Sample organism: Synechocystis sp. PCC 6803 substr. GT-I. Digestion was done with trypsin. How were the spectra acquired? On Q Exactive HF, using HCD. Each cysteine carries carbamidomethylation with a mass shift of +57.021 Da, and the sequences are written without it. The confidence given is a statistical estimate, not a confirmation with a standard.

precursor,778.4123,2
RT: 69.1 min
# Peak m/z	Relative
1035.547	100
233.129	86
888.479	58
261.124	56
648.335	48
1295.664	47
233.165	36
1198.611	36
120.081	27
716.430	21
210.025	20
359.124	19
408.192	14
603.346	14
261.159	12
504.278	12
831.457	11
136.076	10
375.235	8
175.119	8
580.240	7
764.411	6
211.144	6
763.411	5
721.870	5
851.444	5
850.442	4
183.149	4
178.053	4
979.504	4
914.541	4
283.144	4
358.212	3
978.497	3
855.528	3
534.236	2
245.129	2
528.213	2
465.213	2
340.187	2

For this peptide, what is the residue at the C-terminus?
Arginine (R).

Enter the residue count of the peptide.
Residue count: 13.

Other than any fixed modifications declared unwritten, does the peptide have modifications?
None to report.

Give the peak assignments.
- y1 +R, 175.119
- y3 +SL, 375.235
- y4 +E, 504.278
- y5 +V, 603.346
- y6 +L, 716.430
- y7 +D, 831.457
- y8 +G, 888.479
- y9 +F, 1035.547
- y10 +Y, 1198.611
- y11 +P, 1295.664
- y11 2+, 648.335
- y12 2+ +F, 721.870
- b2 +LF, 261.159
- b3 +P, 358.212
- a2, 233.165
- internal PY-CO, 233.129
- internal FP, 245.129
- internal PY, 261.124
- internal FPY, 408.192
- internal PYFG, 465.213
- internal PYFGD, 580.240
- immonium F, 120.081
- immonium Y, 136.076

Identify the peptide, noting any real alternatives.
LFPYFGDLVESLR (confidence 99%)

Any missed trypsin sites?
Count: 0.